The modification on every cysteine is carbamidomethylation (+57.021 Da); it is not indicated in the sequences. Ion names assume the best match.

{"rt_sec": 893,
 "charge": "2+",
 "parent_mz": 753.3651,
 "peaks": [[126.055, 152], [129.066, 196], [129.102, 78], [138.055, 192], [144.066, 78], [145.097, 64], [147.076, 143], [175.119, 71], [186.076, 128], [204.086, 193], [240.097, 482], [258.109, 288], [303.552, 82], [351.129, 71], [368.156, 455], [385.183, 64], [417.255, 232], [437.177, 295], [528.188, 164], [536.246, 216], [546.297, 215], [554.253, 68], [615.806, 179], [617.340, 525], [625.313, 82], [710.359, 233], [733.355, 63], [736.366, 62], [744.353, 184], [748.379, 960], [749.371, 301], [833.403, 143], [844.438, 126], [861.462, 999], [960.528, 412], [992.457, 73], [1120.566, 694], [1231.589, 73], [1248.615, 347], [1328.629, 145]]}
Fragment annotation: 417.255 [y(3) +NRK], 546.297 [y(4) +E], 617.340 [y(5) +A], 748.379 [y(6) +M], 861.462 [y(7) +I], 960.528 [y(8) +V], 1120.566 [y(9) +C], 1248.615 [y(10) +Q], 258.109 [b(2) +EQ], 129.102 [y(1)-H2O], 844.438 [y(7)-NH3], 1231.589 [y(10)-NH3], 615.806 [y(10)-H2O++], 240.097 [b(2)-H2O], 368.156 [b(3)-H2O], 528.188 [b(4)-H2O], 744.353 [prec-H2O++]
Suggested sequence: EQQCVIMAENRK, 99%
Modifications: only the fixed ones | Mass error: +2.0 ppm | Explained intensity: 67%

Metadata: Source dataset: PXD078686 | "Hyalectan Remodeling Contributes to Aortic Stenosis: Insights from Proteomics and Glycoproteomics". The material is from Homo sapiens. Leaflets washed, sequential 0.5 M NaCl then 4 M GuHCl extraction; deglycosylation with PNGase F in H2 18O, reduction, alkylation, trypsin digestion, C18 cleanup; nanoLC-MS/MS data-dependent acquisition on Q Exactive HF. Recorded for this sample: material: aortic valve leaflet; extract: 4 M guanidine hydrochloride extract (core matrisome), deglycosylated. Peptides were produced with trypsin as the protease. Mass spectrometer Q Exactive HF, fragmentation HCD.